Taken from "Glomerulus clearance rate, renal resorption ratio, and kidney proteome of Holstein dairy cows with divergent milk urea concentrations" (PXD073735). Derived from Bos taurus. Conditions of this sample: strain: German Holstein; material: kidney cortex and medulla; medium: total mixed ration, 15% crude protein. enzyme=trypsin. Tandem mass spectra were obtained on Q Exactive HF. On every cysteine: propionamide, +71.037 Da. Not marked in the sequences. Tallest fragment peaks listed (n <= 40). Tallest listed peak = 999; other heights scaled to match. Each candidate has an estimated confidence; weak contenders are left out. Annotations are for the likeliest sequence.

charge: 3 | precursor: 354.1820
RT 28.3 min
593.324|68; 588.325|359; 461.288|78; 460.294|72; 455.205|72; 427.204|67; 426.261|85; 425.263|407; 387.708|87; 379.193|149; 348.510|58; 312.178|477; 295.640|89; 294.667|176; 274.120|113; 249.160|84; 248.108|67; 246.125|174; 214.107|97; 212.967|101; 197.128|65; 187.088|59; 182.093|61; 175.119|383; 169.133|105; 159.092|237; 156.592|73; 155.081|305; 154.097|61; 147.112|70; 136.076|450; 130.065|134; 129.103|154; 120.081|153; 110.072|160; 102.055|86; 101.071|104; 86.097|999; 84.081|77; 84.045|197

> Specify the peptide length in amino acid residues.
8 residues long.

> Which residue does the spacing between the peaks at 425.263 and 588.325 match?
Taking the difference yields 163.062, in agreement with tyrosine (Y), residue mass 163.063.

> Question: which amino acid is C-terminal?
Arginine (R).

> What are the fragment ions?
* 175.119 = y1+ +R
* 312.178 = y2+ +H
* 156.592 = y2++
* 425.263 = y3+ +I
* 588.325 = y4+ +Y
* 294.667 = y4++
* 387.708 = y5++ +W
* 379.193 = y5-NH3++
* 182.093 = b2-H2O+
* 455.205 = b4-H2O+
* 101.071 = a1+
* 348.510 = parent-NH3+++
* 246.125 = internal-SW-CO
* 274.120 = internal-SW
* 84.045 = Imm-Q-NH3
* 86.097 = Imm-L/I
* 110.072 = Imm-H
* 136.076 = Imm-Y
* 159.092 = Imm-W

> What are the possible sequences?
- QASWYIHR (99%)

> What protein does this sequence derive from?
Dihydropyrimidine dehydrogenase [NADP(+)] (DPYD, Q28007), residues 498 to 505.